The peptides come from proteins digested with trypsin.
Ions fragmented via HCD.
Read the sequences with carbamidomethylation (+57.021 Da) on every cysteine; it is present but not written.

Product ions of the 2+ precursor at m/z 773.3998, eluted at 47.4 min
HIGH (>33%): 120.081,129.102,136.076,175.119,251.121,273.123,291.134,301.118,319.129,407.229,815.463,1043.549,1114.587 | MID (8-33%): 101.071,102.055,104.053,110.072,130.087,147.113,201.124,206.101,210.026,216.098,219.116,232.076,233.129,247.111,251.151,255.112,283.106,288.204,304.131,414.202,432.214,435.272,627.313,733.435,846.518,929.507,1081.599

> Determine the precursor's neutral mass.
The m/z less the proton mass (1.00728), all multiplied by 2, is 1544.785 Da.

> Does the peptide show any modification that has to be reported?
Yes, modified as follows: acetylation on the N-terminus.

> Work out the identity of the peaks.
102.055  E immonium
120.081  F immonium
175.119  y1
201.124  int. SL
288.204  y2
291.134  a2
301.118  b2-H2O
319.129  b2
414.202  b3-H2O
432.214  b3
815.463  y7
929.507  y8
1043.549  y9
1114.587  y10

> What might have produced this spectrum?
(ac)-EFLANNPSLTEIR - very strong

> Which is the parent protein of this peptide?
Dynein axonemal heavy chain 8 (DNAH8, Q96JB1), residues 1024 to 1036.

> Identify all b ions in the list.
b2 and b3.

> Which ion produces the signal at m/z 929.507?
The peak at m/z 929.507 is y8: the last 8 residues (NPSLTEIR), charge 1+.